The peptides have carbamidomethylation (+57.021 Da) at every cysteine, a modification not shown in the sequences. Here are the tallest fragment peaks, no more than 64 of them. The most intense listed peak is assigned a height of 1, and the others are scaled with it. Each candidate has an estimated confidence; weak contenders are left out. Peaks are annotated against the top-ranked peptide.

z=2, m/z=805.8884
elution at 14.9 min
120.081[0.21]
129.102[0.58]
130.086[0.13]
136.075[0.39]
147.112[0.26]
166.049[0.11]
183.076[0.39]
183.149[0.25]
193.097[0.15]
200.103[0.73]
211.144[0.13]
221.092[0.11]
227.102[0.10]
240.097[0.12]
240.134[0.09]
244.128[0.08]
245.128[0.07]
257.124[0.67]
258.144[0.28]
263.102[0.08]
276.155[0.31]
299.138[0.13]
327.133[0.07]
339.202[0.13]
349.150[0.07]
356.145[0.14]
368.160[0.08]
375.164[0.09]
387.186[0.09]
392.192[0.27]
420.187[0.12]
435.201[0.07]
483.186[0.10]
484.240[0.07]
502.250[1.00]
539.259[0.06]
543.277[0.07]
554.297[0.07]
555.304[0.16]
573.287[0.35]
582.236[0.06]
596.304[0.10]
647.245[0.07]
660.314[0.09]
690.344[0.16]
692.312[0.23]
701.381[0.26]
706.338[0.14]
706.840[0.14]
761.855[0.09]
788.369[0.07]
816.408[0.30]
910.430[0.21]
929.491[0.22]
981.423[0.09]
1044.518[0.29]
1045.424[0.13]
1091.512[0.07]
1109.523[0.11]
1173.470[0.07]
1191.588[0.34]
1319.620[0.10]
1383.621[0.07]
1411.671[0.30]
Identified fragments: y1 = 147.112 | y3 = 435.201 | y4 = 582.236 | y8 = 1045.424 | y11 = 1383.621 | y11 2+ = 692.312 | y1-H2O = 129.102 | y1-NH3 = 130.086 | y2-NH3 = 258.144 | y8-CH4SO = 981.423 | y11-CH4SO = 1319.620 | y11-CH4SO 2+ = 660.314 | b2-NH3 = 211.144 | imm. F = 120.081
Proposed peptide: KVPLQGFCVM[+15.9949]CQK
Certainty: probable, 90%
Modified residues: oxidation on M10; Molecular formula: C69H115N19O19S3; Precursor error: -9.7 ppm; Matched intensity: 20%; Cleavages seen: 5 of 12; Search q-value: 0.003; Species: Methanothermobacter thermautotrophicus; Neutral mass: 1609.762 Da; Residues the ladder does not order: K1-V2, P3-Q5, G6-V9, C11-Q12

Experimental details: Sample conditions: organism: SEM1b microbial consortium (Ruminiclostridium thermocellum, Coprothermobacter proteolyticus, Methanothermobacter thermautotrophicus and others); material: cells from culture; medium: spruce cellulose medium; time: 18 h. enzyme=trypsin. Measured on Q Exactive (HCD).